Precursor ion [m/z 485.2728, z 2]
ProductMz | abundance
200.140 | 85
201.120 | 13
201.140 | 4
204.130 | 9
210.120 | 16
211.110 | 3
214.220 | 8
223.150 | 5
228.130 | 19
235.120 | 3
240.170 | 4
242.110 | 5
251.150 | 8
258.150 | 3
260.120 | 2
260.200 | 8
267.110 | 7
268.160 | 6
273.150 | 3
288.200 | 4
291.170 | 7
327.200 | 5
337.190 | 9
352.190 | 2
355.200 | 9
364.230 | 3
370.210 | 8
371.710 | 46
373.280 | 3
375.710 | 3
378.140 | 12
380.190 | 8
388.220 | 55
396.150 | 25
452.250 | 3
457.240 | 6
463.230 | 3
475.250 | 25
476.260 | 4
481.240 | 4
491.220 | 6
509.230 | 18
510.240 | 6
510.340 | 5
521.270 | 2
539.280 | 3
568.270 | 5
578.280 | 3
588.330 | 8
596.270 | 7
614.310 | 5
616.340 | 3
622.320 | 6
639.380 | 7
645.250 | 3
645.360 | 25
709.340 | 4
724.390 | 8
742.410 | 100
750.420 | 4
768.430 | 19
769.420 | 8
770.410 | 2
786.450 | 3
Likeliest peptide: QVPGLSPSGK, 0.99
Modified residues: none
Elemental formula: C42H72N12O14
Calculated monoisotopic mass: 968.5291 Da
Backbone bonds with an ion: 6 of 9
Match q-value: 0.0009
Species: Rattus norvegicus
Peptide ends: one end was not made by the enzyme
Ions assigned: y8 (742.410), a2 (200.140), y4 (388.220), y8²⁺ (371.710), y7 (645.360), y5 (475.250), b2 (228.130), b2-H2O (210.120), internal PGLS (355.200), y8-H2O (724.390), y4-H2O (370.210), y6 (588.330), y3 (291.170), y5-H2O (457.240), p-H2O²⁺ (476.260), internal PGLSPS (539.280), internal PGLSP (452.250), b2-NH3 (211.110)

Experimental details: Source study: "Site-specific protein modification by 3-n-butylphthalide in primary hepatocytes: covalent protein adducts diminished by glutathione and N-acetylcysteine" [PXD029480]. The sample was taken from Rattus norvegicus. The study compares the hepatotoxicity of 3-n-butylphthalide and its major metabolites in primary human and rat hepatocytes, and maps covalent protein adducts formed by the reactive metabolite 3-OH-NBP. It also tests whether glutathione or N-acetylcysteine reduces these adducts. The single deposited run appears to be a control sample from rat hepatocytes. Digested with trypsin. MS instrument: Q Exactive HF-X.